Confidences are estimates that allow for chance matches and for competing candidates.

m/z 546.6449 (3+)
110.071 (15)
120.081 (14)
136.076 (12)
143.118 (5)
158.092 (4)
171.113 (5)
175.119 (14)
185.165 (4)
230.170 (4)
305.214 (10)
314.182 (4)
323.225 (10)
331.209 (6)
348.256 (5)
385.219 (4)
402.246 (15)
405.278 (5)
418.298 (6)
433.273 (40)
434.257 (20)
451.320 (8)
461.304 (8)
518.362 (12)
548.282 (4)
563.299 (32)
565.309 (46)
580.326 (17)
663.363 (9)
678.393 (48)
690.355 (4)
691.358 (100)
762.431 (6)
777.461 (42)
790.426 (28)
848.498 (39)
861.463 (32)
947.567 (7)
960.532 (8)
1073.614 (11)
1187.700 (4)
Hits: {"[TMTpro]-EEQVAVIYAGVR": "99%"}
Mods: a TMTpro tag on the N-terminus | Monoisotopic mass: 1636.9109 Da | Mass error: +1.2 ppm | Matched intensity: 77% | Termini: one end was not made by the enzyme
Peak annotations:
  136.076 imm. Y
  143.118 int(VA-CO)
  158.092 y1-NH3
  171.113 int(VA)
  175.119 y1
  305.214 tag ion
  314.182 y3-NH3
  331.209 y3
  385.219 y4-NH3
  402.246 y4
  434.257 b1
  548.282 y5-NH3
  563.299 b2
  565.309 y5
  663.363 a3
  678.393 y6
  691.358 b3
  762.431 a4
  777.461 y7
  790.426 b4
  848.498 y8
  861.463 b5
  947.567 y9
  960.532 b6
  1073.614 b7

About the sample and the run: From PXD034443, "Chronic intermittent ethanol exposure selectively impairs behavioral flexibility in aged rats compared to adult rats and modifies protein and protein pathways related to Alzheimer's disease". Organism(s): Rattus norvegicus. Enzyme used for proteolysis: trypsin. The experiment used Q Exactive HF as its mass spectrometer.